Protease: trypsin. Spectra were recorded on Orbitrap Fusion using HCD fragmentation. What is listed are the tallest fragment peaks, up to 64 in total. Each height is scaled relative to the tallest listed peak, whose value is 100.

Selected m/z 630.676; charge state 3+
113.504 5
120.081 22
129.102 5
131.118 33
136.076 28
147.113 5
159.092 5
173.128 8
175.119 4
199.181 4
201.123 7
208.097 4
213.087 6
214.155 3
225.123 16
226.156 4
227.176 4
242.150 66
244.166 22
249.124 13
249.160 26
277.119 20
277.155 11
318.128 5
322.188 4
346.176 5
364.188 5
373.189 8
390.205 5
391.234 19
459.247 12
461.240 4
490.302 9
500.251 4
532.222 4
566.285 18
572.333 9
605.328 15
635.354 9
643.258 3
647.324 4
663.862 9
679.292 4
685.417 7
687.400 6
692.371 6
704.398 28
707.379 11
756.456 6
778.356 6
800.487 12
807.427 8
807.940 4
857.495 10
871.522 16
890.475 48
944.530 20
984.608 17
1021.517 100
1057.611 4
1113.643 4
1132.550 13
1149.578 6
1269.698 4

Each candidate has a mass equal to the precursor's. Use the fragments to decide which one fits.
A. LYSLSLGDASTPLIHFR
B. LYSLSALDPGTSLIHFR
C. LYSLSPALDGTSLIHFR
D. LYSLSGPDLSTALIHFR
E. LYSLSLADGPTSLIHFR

Candidate D.

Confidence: 99%
Fragment annotation: {"immonium F": 120.081, "immonium Y": 136.076, "y1": 175.119, "a2": 249.160, "b2": 277.155, "y2": 322.188, "b3-18": 346.176, "b3": 364.188, "y3": 459.247, "y4": 572.333, "y11^2+": 635.354, "y12^2+": 663.862, "y5": 685.417, "y13^2+": 707.379, "y6": 756.456, "y15^2+": 807.427, "y7": 857.495, "y8": 944.530, "y9": 1057.611, "y11": 1269.698}